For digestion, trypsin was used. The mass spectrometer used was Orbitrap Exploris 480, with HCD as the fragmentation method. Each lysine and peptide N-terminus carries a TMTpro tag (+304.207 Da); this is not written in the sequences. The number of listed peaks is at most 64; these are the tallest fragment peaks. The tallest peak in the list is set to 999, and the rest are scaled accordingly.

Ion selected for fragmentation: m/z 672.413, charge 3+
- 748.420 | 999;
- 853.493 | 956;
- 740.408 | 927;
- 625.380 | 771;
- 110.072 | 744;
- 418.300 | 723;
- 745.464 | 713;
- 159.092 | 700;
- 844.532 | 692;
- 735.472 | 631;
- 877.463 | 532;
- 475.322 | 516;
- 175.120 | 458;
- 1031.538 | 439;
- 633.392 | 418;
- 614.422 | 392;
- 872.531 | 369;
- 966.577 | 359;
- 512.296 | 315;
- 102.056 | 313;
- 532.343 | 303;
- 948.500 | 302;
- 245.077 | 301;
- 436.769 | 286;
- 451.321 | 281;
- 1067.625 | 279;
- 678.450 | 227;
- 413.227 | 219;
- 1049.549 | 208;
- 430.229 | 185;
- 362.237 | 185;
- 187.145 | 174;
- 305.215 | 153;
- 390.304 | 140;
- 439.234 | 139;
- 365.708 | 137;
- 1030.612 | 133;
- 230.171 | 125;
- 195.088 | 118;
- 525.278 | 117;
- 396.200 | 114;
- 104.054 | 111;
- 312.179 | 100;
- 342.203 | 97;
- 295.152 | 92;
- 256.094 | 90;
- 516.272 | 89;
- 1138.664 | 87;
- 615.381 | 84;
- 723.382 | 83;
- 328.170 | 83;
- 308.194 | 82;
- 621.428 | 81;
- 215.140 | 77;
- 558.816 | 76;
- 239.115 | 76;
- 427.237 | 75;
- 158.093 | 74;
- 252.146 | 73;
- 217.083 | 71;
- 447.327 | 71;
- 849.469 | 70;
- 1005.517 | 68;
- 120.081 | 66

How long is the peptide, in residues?
Residues: 13.

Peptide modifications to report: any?
Modifications to report: none.

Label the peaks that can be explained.
  451.321 y(1)
  621.428 y(3)
  678.450 y(4)
  735.472 y(5)
  872.531 y(6)
  436.769 y(6)^2
  418.300 b(1)
  614.422 b(3)
  745.464 b(4)
  844.532 b(5)
  1030.612 b(6)
  390.304 a(1)
  328.170 internal PVM
  427.237 internal PVMV
  104.054 imm. M
  110.072 imm. H
  159.092 imm. W
  305.215 whole tag

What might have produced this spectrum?
LPVMVWIHGGGLK (confidence 99%)
Probably co-isolated: GIGTDEATIIDIVTHR, charge 3, m/z 672.38; its peaks: y(1) 175.120, y(2) 312.179, y(3) 413.227, b(2) 475.322, y(4) 512.296, b(3) 532.343, y(5) 625.380, b(4) 633.392, y(6) 740.408, b(5) 748.420, y(7) 853.493, b(6) 877.463, b(7) 948.500, y(8) 966.577, b(8) 1049.549, y(9) 1067.625, y(10) 1138.664